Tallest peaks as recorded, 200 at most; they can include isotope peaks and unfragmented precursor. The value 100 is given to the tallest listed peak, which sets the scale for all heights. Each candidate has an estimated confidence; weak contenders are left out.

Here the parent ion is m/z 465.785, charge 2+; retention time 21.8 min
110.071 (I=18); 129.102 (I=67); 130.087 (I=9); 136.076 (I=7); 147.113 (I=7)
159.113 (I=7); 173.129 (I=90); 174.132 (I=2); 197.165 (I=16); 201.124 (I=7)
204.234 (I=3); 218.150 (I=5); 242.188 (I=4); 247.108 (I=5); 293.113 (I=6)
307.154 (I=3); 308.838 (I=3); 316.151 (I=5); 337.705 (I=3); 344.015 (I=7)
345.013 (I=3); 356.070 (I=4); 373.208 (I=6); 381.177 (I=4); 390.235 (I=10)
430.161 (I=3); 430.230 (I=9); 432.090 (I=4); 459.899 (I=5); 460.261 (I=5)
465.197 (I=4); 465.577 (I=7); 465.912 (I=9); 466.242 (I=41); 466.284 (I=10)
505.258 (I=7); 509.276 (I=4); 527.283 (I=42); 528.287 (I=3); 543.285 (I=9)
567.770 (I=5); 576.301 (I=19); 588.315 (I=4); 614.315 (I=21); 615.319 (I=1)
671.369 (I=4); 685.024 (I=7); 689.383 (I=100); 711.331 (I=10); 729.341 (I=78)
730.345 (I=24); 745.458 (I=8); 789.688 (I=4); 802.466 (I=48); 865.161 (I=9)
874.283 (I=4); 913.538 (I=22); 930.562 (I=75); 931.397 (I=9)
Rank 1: KILADATAK
Assignment confidence: 99%
Also possible: nothing close
Bond coverage: 7 of 8
From protein: Talin-1 (TLN1, Q9Y490)
Residues the ladder does not order: A6-T7
Peak assignments:
129.102,y1-18
130.087,y1-17
147.113,y1
201.124,y2-17
218.150,y2
242.188,b2
373.208,y4-17
390.235,y4
505.258,y5
576.301,y6
671.369,y7-18
689.383,y7
802.466,y8
930.562,parent

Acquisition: Source species: Homo sapiens. Sample conditions: material: primary tumor tissue (sigmoid colon); clinical group: colon adenocarcinoma; extract: HLA class I peptides (W6/32 immunoprecipitation). These peptides were analyzed without prior protease digestion. Instrument | Orbitrap Ascend.